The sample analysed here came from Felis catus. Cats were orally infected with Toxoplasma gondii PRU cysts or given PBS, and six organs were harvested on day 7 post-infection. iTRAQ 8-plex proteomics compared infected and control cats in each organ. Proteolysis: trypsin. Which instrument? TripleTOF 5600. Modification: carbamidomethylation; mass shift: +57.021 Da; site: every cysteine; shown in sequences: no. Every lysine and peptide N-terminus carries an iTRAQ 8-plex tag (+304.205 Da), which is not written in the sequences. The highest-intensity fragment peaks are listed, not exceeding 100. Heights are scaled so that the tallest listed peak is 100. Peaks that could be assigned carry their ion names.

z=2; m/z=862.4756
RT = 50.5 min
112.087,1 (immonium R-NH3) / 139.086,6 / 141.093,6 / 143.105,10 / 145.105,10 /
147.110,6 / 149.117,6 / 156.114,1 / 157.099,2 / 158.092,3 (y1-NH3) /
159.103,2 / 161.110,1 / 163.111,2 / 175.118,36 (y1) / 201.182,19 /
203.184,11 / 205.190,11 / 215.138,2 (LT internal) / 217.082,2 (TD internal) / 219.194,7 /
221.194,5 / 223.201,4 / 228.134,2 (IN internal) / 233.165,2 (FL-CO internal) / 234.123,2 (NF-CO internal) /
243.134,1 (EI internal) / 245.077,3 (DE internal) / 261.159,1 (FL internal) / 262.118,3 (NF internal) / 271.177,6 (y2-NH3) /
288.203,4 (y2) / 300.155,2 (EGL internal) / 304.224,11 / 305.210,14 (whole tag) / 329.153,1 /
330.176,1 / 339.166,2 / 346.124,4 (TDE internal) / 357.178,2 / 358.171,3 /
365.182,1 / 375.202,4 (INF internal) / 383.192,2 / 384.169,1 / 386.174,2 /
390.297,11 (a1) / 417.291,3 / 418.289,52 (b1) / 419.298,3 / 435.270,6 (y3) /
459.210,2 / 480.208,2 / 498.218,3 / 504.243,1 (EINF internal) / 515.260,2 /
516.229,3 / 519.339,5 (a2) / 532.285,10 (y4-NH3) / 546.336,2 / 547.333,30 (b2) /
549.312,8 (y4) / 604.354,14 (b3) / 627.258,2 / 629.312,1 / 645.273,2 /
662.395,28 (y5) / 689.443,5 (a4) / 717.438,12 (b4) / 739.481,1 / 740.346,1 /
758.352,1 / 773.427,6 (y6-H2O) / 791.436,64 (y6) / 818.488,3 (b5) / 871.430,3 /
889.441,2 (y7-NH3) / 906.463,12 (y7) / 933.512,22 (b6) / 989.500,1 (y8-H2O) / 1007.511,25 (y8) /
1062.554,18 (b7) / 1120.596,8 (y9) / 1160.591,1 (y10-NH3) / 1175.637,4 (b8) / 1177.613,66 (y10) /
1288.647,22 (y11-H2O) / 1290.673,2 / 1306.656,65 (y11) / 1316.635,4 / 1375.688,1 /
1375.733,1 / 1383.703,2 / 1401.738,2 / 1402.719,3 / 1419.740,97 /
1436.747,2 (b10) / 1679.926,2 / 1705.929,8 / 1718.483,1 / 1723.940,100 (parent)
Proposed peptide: LEGLTDEINFLR
Match confidence: confident
Molecular formula: C70[13C]7H126N19[15N]O24
Calculated monoisotopic mass: 1722.9459 Da
Matched intensity: 71%
Cleavages seen: 11 of 11
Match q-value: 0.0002
Stretches of unproven order: none